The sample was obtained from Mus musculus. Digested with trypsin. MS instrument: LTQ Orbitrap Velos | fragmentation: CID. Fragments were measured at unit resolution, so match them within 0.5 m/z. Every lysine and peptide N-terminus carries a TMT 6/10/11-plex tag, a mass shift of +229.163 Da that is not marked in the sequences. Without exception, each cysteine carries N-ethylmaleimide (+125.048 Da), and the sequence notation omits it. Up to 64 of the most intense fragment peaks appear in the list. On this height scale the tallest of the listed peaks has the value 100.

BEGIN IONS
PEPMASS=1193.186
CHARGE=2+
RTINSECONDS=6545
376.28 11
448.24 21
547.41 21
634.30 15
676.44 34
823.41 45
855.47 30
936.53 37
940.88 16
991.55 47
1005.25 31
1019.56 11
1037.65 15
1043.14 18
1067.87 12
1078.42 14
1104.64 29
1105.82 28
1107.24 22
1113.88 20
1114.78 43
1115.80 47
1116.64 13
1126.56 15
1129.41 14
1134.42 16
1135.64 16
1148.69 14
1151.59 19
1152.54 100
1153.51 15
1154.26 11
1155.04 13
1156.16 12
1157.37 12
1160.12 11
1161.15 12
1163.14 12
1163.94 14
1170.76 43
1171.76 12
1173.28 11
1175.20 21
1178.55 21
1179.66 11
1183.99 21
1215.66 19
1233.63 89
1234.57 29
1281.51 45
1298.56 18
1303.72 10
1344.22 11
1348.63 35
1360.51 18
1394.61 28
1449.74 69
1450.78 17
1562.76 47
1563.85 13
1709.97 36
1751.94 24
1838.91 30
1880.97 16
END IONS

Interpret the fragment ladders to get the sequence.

The neutral mass calculated from the precursor m/z 1193.186 and charge 2+ is 2384.357 Da.

y ladder as read from the C-terminus, with water plus a proton (19.018) as the base:
y1 376.28: +357.26 = K(+229.16)
y3 634.30: +258.02 = maybe E + E
y4 991.55: +357.25 = K(+229.16)
y5 1104.64: +113.09 = L/I
y6 1233.63: +128.99 = E
y7 1348.63: +115.00 = D
y8 1449.74: +101.11 = T
y9 1562.76: +113.02 = L/I
y10 1709.97: +147.21 = F
y11 1838.91: +128.94 = E
From the final y ion to the whole peptide (MH+): 546.45 = a gap that may be M + W, after taking off the terminal +229.16 (this step gives no order)

Start at 1.007 (a proton) and follow the b series from the N-terminus:
b2 448.24: +447.23 = a gap that may be A + F, or A + M(+15.99), or M + S, after taking off the terminal +229.16 (this step gives no order)
b3 547.41: +99.17 = V
b4 676.44: +129.03 = E
b5 823.41: +146.97 = F
b6 936.53: +113.12 = L/I
b7 1037.65: +101.12 = T
b8 1152.54: +114.89 = D
b9 1281.51: +128.97 = E
b10 1394.61: +113.10 = L/I
b11 1751.94: +357.33 = K(+229.16)
b12 1880.97: +129.03 = E
End of the b ladder to MH+ - H2O: 486.38 = a gap that may be E + K(+229.16) (this step gives no order)

Between the cleavages of b 1880.97 and y 376.28, by the precursor mass: 129.12 = E

These steps get as far as [gap 447.23]VEFLTDELKEEK, leaving the gaps open. Any L could be I.

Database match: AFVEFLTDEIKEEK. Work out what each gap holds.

Gap 447.23 -> (tmt)-AF (447.268)
The peptide's calculated mass is 2384.345 Da.

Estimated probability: 0.99
Fragment matches: 376.28 = y1, 634.30 = y3, 991.55 = y4, 1104.64 = y5, 1233.63 = y6, 1348.63 = y7, 1449.74 = y8, 1562.76 = y9, 1709.97 = y10, 855.47 = y10 2+, 1838.91 = y11, 1043.14 = y13 2+, 448.24 = b2, 547.41 = b3, 676.44 = b4, 823.41 = b5, 936.53 = b6, 1037.65 = b7, 1152.54 = b8, 1281.51 = b9, 1394.61 = b10, 1751.94 = b11, 1880.97 = b12, 1215.66 = y6-H2O, 1019.56 = b7-H2O, 1134.42 = b8-H2O, 1183.99 = p-H2O 2+, 1153.51 = b8 13C, 1234.57 = y6 13C, 1450.78 = y8 13C, 1563.85 = y9 13C